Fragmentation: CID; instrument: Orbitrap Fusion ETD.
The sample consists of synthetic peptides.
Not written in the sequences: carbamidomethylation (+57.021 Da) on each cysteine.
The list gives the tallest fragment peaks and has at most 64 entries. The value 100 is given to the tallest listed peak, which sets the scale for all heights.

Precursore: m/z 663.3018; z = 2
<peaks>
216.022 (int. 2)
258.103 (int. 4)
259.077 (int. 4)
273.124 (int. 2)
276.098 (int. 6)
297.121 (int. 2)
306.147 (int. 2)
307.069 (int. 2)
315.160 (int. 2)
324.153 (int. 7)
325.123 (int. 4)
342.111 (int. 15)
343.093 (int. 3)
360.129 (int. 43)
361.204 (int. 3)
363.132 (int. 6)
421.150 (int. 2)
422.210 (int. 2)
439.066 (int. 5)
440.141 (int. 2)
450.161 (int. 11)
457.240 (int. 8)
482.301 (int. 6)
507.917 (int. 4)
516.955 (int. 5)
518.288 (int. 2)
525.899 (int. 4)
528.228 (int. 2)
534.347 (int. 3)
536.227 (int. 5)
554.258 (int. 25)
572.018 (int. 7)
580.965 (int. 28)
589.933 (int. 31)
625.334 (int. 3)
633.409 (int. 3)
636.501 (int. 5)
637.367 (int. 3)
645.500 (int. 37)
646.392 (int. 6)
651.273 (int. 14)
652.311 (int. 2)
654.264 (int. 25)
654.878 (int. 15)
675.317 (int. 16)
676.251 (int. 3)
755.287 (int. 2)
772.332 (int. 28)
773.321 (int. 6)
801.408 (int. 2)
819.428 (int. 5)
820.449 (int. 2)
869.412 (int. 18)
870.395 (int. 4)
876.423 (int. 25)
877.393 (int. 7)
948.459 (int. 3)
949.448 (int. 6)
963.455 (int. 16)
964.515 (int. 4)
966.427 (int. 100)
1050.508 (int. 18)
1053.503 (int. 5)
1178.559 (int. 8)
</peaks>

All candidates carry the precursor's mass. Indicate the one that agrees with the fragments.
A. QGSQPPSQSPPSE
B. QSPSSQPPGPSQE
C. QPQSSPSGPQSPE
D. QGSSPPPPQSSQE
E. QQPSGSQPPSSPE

Answer: D (QGSSPPPPQSSQE). Compare the matched b and y ions: 3 for A, 2 for B, 1 for C, 8 for D and 1 for E.

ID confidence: 98%
Ions assigned: b(3) = 273.124, b(6) = 554.258, y(7) = 772.332, y(8) = 869.412, b(9) = 876.423, y(9)-H2O = 948.459, y(9)-NH3 = 949.448, b(10) = 963.455, b(11) = 1050.508, y(10) = 1053.503, b(12) = 1178.559